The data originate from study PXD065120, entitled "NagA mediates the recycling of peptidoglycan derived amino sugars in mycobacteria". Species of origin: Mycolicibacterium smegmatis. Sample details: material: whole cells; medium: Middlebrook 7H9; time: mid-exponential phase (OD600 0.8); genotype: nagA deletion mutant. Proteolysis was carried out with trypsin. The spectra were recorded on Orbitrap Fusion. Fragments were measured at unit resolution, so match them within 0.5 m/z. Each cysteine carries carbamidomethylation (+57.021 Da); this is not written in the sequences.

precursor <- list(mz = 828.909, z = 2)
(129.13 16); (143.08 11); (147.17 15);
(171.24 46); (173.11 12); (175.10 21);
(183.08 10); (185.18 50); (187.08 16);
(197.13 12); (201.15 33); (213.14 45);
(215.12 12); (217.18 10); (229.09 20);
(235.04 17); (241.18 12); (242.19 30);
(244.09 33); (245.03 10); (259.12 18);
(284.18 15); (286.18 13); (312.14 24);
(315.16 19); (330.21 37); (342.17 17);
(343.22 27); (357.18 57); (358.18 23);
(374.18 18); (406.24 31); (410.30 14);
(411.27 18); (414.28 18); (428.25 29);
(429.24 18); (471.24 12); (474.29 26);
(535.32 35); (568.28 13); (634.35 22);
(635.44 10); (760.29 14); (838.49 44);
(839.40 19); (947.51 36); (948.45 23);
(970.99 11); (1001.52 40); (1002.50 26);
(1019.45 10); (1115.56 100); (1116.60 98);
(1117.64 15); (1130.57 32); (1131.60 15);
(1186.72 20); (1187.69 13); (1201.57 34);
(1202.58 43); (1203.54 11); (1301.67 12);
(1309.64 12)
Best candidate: LGADVAEYGFVETSAK
Assignment confidence: 0.99
Formula: C74H113N17O26
Calculated monoisotopic mass: 1655.8043 Da
Intensity explained: 35%
Bonds covered: 11 of 15
Source protein: Translation initiation factor IF-3 (infC, I7GC56)
Position in protein: 229-244
Stretches of unproven order: L1-G2, G9-F10, T13-A15
Labelled peaks: 147.17 -> y1, 406.24 -> y4, 535.32 -> y5, 634.35 -> y6, 838.49 -> y8, 1001.52 -> y9, 1130.57 -> y10, 1201.57 -> y11, 171.24 -> b2, 242.19 -> b3, 357.18 -> b4, 129.13 -> y1-18, 201.15 -> y2-17, 143.08 -> a2, 428.25 -> a5, 635.44 -> y6 13C, 839.40 -> y8 13C, 1002.50 -> y9 13C, 1131.60 -> y10 13C